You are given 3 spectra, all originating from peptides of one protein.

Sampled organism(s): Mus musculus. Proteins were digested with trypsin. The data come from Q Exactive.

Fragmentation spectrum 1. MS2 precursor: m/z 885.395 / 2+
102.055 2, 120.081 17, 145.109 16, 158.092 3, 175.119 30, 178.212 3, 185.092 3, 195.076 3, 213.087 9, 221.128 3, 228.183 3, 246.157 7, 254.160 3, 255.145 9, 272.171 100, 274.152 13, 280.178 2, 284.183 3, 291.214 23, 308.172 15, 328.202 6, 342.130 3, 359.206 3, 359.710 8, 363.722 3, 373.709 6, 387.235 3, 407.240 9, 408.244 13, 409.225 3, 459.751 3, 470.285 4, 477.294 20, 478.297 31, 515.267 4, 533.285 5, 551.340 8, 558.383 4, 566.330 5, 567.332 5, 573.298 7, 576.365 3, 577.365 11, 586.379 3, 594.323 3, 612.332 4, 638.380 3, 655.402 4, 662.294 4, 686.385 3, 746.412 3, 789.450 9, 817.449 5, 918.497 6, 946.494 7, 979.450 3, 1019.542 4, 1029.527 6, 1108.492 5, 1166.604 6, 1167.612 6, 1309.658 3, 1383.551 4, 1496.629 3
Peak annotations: 175.119 = y1 | 533.285 = y4 | 979.450 = y8 | 1108.492 = y9 | 1383.551 = y11 | 1496.629 = y12 | 274.152 = b1 | 387.235 = b2 | 662.294 = b4 | 158.092 = y1-NH3 | 246.157 = a1 | 102.055 = imm E | 145.109 = cleaved tag
Putative peptide: [+144.1021]-EIC[+57.0215]DETSEENMIR, very high

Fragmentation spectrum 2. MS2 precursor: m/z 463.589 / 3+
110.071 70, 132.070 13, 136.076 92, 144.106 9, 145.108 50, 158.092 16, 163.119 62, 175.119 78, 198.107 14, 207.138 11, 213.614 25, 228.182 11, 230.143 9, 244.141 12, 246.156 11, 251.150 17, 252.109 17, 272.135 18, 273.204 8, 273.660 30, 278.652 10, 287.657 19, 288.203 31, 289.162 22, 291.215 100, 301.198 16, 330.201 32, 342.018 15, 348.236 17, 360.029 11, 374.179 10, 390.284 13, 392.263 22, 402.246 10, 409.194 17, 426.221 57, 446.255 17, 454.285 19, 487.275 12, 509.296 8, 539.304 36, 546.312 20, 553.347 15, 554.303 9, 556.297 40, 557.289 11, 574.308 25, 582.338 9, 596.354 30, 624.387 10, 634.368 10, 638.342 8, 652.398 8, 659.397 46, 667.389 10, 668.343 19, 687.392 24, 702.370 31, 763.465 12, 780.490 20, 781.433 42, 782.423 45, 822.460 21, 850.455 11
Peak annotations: 175.119 = y1 | 289.162 = y2 | 426.221 = y3 | 213.614 = y3++ | 539.304 = y4 | 702.370 = y5 | 487.275 = b3 | 244.141 = b3++ | 574.308 = b4 | 287.657 = b4++ | 687.392 = b5 | 850.455 = b6 | 158.092 = y1-NH3 | 272.135 = y2-NH3 | 409.194 = y3-NH3 | 556.297 = b4-H2O | 278.652 = b4-H2O++ | 546.312 = a4 | 659.397 = a5 | 822.460 = a6 | 251.150 = int(LH) | 252.109 = int(HN) | 110.071 = imm H | 136.076 = imm Y | 145.108 = cleaved tag
Putative peptide: [+144.1021]-RGESIYLHNR, very high

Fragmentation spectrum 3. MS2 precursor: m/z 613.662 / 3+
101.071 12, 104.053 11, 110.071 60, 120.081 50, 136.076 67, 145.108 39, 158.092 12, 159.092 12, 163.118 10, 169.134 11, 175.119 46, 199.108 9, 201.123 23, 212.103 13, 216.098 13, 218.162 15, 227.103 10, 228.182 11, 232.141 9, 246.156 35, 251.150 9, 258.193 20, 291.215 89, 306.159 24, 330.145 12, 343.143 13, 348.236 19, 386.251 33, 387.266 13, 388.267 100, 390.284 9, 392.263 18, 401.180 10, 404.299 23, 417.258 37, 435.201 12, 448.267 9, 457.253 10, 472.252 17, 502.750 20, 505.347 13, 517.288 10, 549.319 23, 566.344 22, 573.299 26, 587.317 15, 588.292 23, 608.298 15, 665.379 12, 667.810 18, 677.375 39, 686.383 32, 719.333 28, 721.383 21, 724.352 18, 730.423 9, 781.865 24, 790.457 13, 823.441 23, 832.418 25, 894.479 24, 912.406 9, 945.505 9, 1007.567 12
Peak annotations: 175.119 = y1 | 472.252 = y4 | 573.299 = y5 | 686.383 = y6 | 823.441 = y7 | 894.479 = y8 | 1007.567 = y9 | 246.156 = b1 | 457.253 = b3 | 588.292 = b4 | 719.333 = b5 | 832.418 = b6 | 945.505 = b7 | 158.092 = y1-NH3 | 218.162 = a1 | 343.143 = int(PNM) | 104.053 = imm M | 110.071 = imm H | 145.108 = cleaved tag
Putative peptide: [+144.1021]-TPNMMLLAHLTPEAR, very high

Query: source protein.
Golgi-associated RAB2 interactor protein 2 (Garin2, D3YV92).

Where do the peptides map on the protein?
RGESIYLHNR (56-65), TPNMMLLAHLTPEAR (82-96), EICDETSEENMIR (368-380).

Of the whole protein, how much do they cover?
The covered part amounts to 38 of 440 residues (9%).